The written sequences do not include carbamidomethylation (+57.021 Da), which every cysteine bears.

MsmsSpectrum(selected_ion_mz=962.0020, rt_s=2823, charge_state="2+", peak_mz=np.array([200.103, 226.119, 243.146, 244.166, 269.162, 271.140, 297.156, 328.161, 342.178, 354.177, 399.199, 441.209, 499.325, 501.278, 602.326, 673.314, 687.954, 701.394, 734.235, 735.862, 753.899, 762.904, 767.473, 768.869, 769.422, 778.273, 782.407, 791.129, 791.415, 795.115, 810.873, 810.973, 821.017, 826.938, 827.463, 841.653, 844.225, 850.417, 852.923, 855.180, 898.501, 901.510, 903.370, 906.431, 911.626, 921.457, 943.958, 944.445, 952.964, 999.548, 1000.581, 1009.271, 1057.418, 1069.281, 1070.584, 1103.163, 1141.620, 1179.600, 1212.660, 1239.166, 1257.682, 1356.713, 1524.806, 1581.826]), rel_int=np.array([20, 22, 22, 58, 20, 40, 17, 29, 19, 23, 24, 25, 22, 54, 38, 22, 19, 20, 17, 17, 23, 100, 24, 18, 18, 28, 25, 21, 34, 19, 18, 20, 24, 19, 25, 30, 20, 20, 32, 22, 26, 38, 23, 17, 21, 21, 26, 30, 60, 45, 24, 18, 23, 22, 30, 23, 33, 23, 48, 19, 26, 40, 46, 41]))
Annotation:
* 244.166 = y2 +PK
* 499.325 = y5 +LAA
* 827.463 = y9
* 898.501 = y10 +A
* 999.548 = y11 +T
* 1070.584 = y12 +A
* 1141.620 = y13 +A
* 1212.660 = y14 +A
* 1356.713 = y16 +GS
* 1524.806 = y18 +PA
* 762.904 = y18 2+
* 1581.826 = y19 +G
* 791.415 = y19 2+
* 826.938 = y20 2+ +A
* 200.103 = b3 +GAA
* 271.140 = b4 +A
* 342.178 = b5 +A
* 399.199 = b6 +G
* 753.899 = y18-H2O 2+
* 782.407 = y19-H2O 2+
* 243.146 = a4
* 226.119 = internal-AGP
* 297.156 = internal-AAGP
Assignment: GAAAAGPAGSAAATAAEGALAAPK (near certain)
Chemical formula: C81H135N25O29
Monoisotopic mass: 1921.9858 Da
Matched intensity: 44%
Protein: Eukaryotic translation initiation factor 2A (TGME49_204160, S8GDZ2)
Precursor neutral mass: 1921.989 Da
Order not shown by the fragments: G1-A3, P7-A8, G9-S10, A16-A19, L20-A22, P23-K24

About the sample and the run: Derived from Toxoplasma gondii ME49. Proximity-labelling proteomics in Toxoplasma gondii to map protein neighbourhoods of the inner conoid. CF5-TurboID samples were compared with cytosolic TurboID controls, and N- and C-terminal ICAT TurboID fusions were compared with matching controls, with two to three biological replicates each. Recorded for this sample: extract: streptavidin enrichment of biotinylated proteins, in-gel tryptic digest. Proteins were proteolysed with trypsin.